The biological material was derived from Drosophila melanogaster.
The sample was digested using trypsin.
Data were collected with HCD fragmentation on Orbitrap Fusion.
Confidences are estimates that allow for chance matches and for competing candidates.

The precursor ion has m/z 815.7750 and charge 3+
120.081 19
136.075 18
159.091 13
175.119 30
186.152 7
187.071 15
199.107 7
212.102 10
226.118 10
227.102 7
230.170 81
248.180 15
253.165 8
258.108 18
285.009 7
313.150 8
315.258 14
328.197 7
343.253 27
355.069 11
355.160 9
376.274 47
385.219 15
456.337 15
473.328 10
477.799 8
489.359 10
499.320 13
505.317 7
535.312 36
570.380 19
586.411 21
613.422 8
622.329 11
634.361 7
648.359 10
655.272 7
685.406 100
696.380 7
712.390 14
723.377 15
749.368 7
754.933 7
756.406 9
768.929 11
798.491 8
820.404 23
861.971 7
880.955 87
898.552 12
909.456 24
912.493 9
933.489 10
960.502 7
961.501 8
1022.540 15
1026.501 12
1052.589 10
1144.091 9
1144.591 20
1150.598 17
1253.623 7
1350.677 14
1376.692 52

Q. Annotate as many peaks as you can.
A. y1 +R 175.12; y5 622.33; y6 +T 723.38; y7 +W 909.46; y8 +L 1022.54; y9 +Q 1150.60; y11 +PE 1376.69; y14++ +LRD 880.96; b1 +[TMT6plex]-L 343.25; b2 +L 456.34; b3 +N 570.38; b4 +D 685.41; b5 +L 798.49; b6++ +R 477.80; b7++ +D 535.31; b9++ +PE 648.36; b10++ +Q 712.39; b11++ +L 768.93; b12++ +W 861.97; b13++ +T 912.49; y3-NH3 328.20; b7-NH3 1052.59; b14-H2O++ 960.50; a1 315.26; int(PE-CO) 199.11; int(PE) 227.10; int(EQ) 258.11; int(PEQ) 355.16; int(DLR) 385.22; imm. Y 136.08; imm. W 159.09; whole tag 230.17

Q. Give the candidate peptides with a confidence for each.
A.
  [TMT6plex]-LLNDLRDPEQLWTNYGLR (confidence 0.99)

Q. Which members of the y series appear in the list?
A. y1, y5, y6, y7, y8, y9, y11 and y14.

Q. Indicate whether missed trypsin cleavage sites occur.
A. Missed sites: 1, after R6.